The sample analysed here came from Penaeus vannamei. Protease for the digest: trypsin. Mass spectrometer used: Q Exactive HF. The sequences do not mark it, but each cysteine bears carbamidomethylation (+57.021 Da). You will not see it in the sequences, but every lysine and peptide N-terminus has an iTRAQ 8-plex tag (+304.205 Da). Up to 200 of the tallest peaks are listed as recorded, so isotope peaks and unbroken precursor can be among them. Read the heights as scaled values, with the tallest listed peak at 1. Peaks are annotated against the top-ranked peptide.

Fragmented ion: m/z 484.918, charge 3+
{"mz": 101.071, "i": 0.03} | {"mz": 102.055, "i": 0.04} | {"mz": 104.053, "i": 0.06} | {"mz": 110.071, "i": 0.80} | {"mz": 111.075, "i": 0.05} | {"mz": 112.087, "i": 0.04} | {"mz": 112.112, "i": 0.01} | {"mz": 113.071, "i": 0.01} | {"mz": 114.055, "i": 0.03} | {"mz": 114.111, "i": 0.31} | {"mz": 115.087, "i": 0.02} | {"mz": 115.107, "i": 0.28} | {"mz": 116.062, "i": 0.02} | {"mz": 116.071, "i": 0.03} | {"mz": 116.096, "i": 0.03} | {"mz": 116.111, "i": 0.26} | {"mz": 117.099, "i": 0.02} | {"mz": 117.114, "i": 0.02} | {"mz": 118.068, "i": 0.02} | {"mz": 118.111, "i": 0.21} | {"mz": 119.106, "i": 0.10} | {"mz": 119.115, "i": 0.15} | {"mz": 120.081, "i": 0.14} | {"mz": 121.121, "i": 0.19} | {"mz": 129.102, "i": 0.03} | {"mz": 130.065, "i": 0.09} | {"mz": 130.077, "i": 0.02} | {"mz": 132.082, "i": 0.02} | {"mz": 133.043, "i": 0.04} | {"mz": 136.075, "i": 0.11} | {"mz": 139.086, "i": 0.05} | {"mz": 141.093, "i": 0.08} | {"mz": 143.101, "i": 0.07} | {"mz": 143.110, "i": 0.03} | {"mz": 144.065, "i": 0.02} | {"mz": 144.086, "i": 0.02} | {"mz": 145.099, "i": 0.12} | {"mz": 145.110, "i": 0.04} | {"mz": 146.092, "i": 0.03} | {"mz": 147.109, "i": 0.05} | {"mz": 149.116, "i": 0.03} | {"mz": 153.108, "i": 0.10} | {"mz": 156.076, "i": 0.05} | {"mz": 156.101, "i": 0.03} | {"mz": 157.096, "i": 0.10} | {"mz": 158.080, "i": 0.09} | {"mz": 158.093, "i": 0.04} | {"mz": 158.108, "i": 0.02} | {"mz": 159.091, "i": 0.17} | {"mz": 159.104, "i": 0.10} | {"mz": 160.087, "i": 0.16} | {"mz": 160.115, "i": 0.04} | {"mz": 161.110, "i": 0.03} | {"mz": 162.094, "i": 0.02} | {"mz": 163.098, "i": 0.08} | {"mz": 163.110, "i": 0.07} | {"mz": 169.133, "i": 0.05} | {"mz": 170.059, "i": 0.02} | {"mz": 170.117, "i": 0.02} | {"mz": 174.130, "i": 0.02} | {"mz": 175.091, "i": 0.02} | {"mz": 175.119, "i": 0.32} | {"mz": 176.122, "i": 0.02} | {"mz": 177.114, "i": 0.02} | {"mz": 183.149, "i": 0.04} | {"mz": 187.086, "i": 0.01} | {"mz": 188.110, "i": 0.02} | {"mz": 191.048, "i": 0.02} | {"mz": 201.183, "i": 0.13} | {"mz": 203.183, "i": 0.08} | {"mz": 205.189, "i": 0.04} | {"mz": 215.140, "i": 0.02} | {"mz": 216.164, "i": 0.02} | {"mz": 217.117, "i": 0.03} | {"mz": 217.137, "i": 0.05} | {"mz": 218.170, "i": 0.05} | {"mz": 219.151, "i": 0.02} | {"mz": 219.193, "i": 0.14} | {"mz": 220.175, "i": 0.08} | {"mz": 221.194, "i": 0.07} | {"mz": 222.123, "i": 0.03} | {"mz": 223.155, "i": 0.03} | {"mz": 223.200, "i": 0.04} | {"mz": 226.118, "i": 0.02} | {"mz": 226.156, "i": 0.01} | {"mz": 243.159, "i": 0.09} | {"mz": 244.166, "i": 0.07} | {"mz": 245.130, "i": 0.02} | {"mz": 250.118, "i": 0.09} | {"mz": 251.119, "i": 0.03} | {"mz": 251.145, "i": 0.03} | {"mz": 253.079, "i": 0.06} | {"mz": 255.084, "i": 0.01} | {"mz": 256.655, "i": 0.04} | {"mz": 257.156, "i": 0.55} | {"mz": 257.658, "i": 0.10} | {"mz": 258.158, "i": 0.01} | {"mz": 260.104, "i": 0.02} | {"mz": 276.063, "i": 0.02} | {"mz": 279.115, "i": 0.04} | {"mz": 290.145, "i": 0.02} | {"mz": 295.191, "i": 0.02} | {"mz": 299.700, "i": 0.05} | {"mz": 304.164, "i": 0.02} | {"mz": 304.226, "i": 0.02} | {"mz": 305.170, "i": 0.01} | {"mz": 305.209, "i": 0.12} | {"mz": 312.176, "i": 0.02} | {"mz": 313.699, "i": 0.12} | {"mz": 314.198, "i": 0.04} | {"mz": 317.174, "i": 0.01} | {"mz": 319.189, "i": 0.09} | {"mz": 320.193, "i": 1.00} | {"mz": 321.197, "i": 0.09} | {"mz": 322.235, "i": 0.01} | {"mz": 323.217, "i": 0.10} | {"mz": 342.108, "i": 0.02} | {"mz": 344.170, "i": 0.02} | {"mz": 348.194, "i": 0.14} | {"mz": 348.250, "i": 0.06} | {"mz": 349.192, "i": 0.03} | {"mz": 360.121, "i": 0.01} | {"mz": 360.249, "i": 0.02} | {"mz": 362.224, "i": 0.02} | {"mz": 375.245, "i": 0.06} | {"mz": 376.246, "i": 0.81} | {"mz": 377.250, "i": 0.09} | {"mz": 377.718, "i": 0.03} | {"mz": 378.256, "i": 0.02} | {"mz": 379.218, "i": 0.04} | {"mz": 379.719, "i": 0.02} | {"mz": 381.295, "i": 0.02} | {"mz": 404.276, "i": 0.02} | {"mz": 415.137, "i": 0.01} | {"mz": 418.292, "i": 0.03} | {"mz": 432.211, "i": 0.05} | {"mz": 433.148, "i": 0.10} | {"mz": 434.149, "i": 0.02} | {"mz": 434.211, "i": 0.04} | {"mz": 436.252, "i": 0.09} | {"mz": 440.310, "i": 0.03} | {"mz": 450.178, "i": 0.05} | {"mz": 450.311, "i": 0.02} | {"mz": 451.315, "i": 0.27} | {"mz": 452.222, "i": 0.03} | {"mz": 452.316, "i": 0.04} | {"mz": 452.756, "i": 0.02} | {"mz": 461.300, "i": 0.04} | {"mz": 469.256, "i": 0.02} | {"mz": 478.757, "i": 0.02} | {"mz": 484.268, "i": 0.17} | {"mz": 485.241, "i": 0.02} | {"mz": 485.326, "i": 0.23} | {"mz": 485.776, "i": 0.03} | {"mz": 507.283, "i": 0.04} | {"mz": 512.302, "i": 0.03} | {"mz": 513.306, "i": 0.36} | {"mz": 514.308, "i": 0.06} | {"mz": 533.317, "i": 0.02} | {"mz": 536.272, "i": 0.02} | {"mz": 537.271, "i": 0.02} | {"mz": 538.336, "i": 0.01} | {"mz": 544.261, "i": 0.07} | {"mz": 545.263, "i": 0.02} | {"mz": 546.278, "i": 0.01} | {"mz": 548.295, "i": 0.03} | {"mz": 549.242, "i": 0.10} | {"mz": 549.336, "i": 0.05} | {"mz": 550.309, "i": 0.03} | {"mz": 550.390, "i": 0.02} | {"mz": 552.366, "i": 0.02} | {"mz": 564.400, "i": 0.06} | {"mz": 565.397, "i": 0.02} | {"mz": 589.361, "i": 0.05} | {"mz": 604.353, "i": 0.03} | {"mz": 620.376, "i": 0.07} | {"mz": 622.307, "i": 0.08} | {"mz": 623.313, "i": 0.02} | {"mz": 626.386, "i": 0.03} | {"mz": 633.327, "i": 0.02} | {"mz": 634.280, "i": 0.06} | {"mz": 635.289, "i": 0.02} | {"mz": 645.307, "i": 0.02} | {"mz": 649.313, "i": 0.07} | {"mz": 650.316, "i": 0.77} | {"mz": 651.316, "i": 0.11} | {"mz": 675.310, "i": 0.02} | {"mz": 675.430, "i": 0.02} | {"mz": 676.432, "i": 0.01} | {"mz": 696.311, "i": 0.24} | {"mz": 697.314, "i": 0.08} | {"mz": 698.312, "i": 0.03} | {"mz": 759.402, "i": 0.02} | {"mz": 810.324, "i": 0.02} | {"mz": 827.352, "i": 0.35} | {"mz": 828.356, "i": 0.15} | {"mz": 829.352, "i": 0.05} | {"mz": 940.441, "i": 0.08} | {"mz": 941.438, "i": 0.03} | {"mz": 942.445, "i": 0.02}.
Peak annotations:
  175.12 y1 +R
  290.15 y2 +D
  450.18 y3 +C
  549.24 y4 +V
  696.31 y5 +F
  827.35 y6 +M
  940.44 y7 +I
  376.25 b1 +A
  513.31 b2 +H
  257.16 b2^2
  626.39 b3 +I
  313.70 b3^2
  379.22 b4^2 +M
  452.76 b5^2 +F
  158.09 y1-NH3
  433.15 y3-NH3
  810.32 y6-NH3
  348.25 a1
  104.05 immonium M
  110.07 immonium H
  112.09 immonium R-NH3
  133.04 immonium C(cam)
  305.21 tag ion
  114.11 reporter
  115.11 reporter
  116.11 reporter
  117.11 reporter
  118.11 reporter
  119.11 reporter
  119.12 reporter
  121.12 reporter
  111.08 immonium H iso1
  176.12 y1 iso1
  257.66 b2^2 iso1
  258.16 b2^2 iso2
  314.20 b3^2 iso1
  377.25 b1 iso1
  378.26 b1 iso2
  379.72 b4^2 iso1
  434.15 y3-NH3 iso1
  514.31 b2 iso1
  697.31 y5 iso1
  698.31 y5 iso2
  828.36 y6 iso1
  829.35 y6 iso2
  941.44 y7 iso1
  942.45 y7 iso2
Best candidate: AHIMFVCDR (0.99)
Calculated monoisotopic mass: 1451.7320 Da
Share of listed intensity explained: 43%
Bond coverage: 8 of 8
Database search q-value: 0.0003
Neutral mass: 1451.732 Da